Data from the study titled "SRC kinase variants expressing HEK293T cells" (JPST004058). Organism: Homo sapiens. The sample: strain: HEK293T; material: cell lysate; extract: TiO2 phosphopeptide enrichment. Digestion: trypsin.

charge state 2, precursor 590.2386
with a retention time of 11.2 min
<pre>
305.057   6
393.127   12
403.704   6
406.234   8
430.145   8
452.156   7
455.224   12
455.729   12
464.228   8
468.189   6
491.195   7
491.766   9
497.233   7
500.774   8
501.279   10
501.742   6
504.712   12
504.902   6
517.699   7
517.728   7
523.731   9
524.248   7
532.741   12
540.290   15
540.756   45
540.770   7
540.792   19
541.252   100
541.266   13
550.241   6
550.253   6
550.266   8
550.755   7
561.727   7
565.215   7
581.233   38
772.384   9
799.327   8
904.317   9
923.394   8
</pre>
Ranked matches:
1. GDHAS[Phospho]LENEK | 90%
Formula: C44H71N14O22P | Monoisotopic mass: 1178.4605 Da | Precursor mass error: +1.8 ppm | Matched intensity: 40% | Cleavages seen: 3 of 9 | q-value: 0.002 | Source protein: Raftlin (RFTN1, Q14699) | Species: Homo sapiens | Neutral mass: 1178.463 Da
Interpreted peaks: 455.224 is y(8)-H3PO4++ | 455.729 is y(8)-H3PO4++ isotope | 468.189 is b(9)-H3PO4++ | 541.252 is precursor-H3PO4++ | 561.727 is y(9)++ | 581.233 is precursor-H2O++ | 772.384 is y(7)-H3PO4 | 799.327 is y(6) | 904.317 is b(8)